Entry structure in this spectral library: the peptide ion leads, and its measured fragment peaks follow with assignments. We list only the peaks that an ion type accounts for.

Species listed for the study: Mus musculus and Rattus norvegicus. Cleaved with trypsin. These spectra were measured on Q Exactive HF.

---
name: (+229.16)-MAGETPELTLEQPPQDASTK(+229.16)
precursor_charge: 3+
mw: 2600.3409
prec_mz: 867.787
MZ: [536.793,230.169,1072.583,719.359,618.308,945.448,355.159,376.274,361.208,227.101,975.524,635.389,564.348,691.363,432.245,438.197,187.143,341.144,215.138,199.107]
intensity: [100.0,80.5,61.2,57.7,48.6,35.3,28.8,28.2,11.7,11.5,10.9,10.0,9.3,9.3,8.6,8.6,7.7,7.3,6.9,6.6]
annotation: ["y8^2","whole tag","y8","b5","b4","b7","internal-EQP","y1","b1","internal-PE","y7","y4","y3","a5","b2","internal-PPQD","internal-LT-28","internal-PQD","internal-LT","internal-TP"]
Est. probability: 99%

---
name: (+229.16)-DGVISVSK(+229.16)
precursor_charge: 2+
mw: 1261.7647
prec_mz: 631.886
MZ: [230.169,501.285,473.290,402.216,345.195,649.403,463.306,762.487,614.368,918.577,376.273,374.222,701.400,562.371,622.878,800.467,887.497,683.385,772.472]
intensity: [100.0,54.6,50.5,47.6,42.0,37.8,33.1,30.0,30.0,21.9,20.1,15.9,15.5,8.5,8.4,8.3,8.1,6.0,5.8]
annotation: ["whole tag","b3","a3","b2","b1","y4","y2","y5","b4","y7","y1","a2","b5","y3","precursor-18^2","b6","b7","b5-18","a6"]
Est. probability: 99%

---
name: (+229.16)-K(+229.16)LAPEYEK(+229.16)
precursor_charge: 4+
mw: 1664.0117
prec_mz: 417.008
MZ: [386.276,499.323,136.075,376.273,230.169,505.315,350.757,294.215,487.304,668.377,580.852,587.425,244.156,434.802]
intensity: [100.0,93.3,89.8,86.8,64.6,49.6,33.8,28.4,23.4,12.0,10.3,7.3,7.2,2.5]
annotation: ["b3^2","b5^2","immonium Y","y1","whole tag","y2","b2^2","b1^2","y2-18","y3","b6^2","b1","y2-18^2","b4^2"]
Est. probability: 99%

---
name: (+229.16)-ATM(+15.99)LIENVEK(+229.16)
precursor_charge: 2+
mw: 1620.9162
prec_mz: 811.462
MZ: [779.461,230.169,376.273,301.206,485.289,402.253,505.316,847.470,273.211]
intensity: [100.0,48.9,20.9,12.7,7.2,6.3,6.0,5.4,4.4]
annotation: ["precursor-64^2","whole tag","y1","b1","b3-64","b2","y2","y5","a1"]
Est. probability: 99%

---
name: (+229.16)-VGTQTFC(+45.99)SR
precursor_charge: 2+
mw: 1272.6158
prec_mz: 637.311
MZ: [230.169,120.080,175.118,329.237,945.390,301.242,158.091,615.361,716.411,386.257,863.476,1012.469,245.122,459.308]
intensity: [100.0,27.1,20.2,15.6,15.3,14.9,14.3,11.7,11.3,9.4,7.7,7.4,7.0,6.9]
annotation: ["whole tag","immonium F","y1","b1","y8","a1","y1-17","b4","b5","b2","b6","b7","y2-17","a3"]
Est. probability: 99%

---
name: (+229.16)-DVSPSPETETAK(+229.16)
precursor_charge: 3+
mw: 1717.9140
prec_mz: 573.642
MZ: [715.378,376.273,548.357,230.168,531.295,447.310,345.195,444.263,227.101,697.369,687.383,778.447,199.106,416.267,677.399,513.284,941.473,503.299,231.096,185.091,760.437,493.768,167.080,203.101,659.390,1042.521,628.343]
intensity: [100.0,81.3,73.7,72.5,72.0,66.3,65.4,46.3,36.5,34.4,29.1,26.8,26.3,26.0,23.4,22.2,22.1,16.6,13.8,13.2,12.7,11.3,10.8,5.6,5.0,4.8,4.6]
annotation: ["b5","y1","y3","whole tag","b3","y2","b1","b2","internal-PE","b5-18","a5","y5","internal-PE-28","a2","y4","b3-18","b7","a3","internal-ET","internal-SP","y5-18","y7-18^2","internal-SP-18","internal-ET-28","y4-18","b8","b4"]
Est. probability: 99%